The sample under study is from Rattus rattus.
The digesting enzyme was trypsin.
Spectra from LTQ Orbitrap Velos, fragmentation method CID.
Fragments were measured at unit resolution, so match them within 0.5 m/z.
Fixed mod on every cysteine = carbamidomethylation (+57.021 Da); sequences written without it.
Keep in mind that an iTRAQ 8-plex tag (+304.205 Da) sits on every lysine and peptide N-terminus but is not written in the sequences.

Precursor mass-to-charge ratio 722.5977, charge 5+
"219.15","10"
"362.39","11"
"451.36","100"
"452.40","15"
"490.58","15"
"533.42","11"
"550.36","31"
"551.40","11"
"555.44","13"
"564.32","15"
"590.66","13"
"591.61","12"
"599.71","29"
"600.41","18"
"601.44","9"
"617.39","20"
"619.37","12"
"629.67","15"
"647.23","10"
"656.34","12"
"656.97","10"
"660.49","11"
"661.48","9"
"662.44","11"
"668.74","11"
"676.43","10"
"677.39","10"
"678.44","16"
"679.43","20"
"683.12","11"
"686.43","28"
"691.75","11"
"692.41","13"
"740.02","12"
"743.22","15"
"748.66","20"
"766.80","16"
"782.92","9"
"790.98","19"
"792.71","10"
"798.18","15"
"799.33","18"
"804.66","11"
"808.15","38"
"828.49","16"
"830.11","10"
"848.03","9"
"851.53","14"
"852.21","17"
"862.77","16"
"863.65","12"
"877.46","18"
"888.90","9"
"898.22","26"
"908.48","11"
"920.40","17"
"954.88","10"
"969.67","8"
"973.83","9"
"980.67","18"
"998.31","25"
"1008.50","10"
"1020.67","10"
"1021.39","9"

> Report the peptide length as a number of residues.
The peptide has 26 residues.

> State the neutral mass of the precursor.
Using (m/z − 1.00728) × 5, the mass is 3607.952 Da.

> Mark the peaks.
y1 +K at 451.36, y2 +V at 550.36, y3 +Q at 678.44, y9(2+) at 808.15, b4 at 617.39, b6 +SF at 851.53, b13(2+) at 798.18, b14(2+) +E at 862.77, b15(2+) +A at 898.22, y2-NH3 at 533.42, y3-H2O at 660.49, b5-H2O at 686.43, a5 at 676.43, b17(2+) or y22(3+) at 998.31, y1+i at 452.40, y2+i at 551.40

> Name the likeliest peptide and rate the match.
GPGTSFEFALAIVEALSGKDM[+15.9949]ANQVK
ID confidence: 99%

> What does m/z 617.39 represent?
m/z 617.39 is due to b4, that is, the first 4 residues (GPGT), charge 1+.

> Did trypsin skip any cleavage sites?
After K19; 1 in total.

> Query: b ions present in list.
b4, b6, b13, b14 and b15.